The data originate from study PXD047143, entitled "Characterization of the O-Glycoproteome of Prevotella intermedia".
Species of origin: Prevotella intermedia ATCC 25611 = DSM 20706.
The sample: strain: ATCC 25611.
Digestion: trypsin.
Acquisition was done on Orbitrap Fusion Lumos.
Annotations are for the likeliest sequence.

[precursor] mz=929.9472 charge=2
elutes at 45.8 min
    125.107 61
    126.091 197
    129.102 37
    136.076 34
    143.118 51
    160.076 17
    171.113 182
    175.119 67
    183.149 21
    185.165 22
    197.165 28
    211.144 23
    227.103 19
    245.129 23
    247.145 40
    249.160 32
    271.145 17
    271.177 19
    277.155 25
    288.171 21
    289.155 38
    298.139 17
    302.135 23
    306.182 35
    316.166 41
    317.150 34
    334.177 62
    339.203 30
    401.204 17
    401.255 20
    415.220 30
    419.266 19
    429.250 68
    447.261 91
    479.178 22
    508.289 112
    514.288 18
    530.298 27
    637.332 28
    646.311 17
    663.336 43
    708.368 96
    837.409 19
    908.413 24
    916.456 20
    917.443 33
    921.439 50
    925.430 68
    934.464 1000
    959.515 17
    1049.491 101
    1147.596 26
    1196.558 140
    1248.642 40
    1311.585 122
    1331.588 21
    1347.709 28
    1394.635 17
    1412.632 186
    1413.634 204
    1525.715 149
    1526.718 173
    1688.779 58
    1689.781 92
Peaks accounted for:
136.076 → imm(Y)
143.118 → a1+
171.113 → b1+
175.119 → y1+
227.103 → int(PE)
249.160 → int(YL-CO)
271.177 → y2-NH3+
277.155 → int(YL)
298.139 → int(PEA)
306.182 → a2+
316.166 → b2-H2O+
317.150 → b2-NH3+
334.177 → b2+
419.266 → a3+
429.250 → b3-H2O+
447.261 → b3+
479.178 → int(TDFD)
508.289 → y4+
530.298 → b4-H2O+
637.332 → y5+
646.311 → b5-NH3+
663.336 → b5+
708.368 → y6+
837.409 → y7+
916.456 → y8-H2O+
917.443 → y8-NH3+
921.439 → prec-NH3++
925.430 → b7+
934.464 → y8+
1049.491 → y9+
1196.558 → y10+
1311.585 → y11+
1394.635 → y12-H2O+
1412.632 → y12+
1413.634 → y12+ isotope
1525.715 → y13+
1526.718 → y13+ isotope
1688.779 → y14+
1689.781 → y14+ isotope
Match: [Acetyl]-KYLTDFDPEAEGYLR
ID confidence: fairly high, 90%
Chemical formula: C85H123N19O28 | Precursor error: +0.7 ppm | Bonds covered: 12 of 14 | Precursor neutral mass: 1857.880 Da | Order not shown by the fragments: G12-L14